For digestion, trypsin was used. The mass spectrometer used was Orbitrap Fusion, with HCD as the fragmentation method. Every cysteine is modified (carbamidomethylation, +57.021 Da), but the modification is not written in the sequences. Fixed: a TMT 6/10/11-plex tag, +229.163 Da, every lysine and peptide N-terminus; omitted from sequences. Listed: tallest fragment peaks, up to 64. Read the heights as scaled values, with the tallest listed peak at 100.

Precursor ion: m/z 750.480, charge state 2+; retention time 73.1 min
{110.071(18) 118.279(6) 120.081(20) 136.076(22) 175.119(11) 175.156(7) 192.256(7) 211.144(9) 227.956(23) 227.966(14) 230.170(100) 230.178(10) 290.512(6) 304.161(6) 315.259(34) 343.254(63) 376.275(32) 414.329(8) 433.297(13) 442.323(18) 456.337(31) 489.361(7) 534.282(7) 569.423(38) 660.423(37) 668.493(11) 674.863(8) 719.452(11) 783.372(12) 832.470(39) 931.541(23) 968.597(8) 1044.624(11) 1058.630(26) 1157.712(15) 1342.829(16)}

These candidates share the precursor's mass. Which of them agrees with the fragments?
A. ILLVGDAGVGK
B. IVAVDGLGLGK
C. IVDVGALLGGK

Choice A (ILLVGDAGVGK). The b and y ions that match come to 12 for A, 6 for B and 6 for C.

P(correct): 99%
Assigned peaks: 230.170 is whole tag; 343.254 is b1; 832.470 is y7; 569.423 is b3; 660.423 is y5; 315.259 is a1; 376.275 is y1; 456.337 is b2; 931.541 is y8; 1157.712 is y10; 433.297 is y2; 1044.624 is y9; 668.493 is b4; 968.597 is b8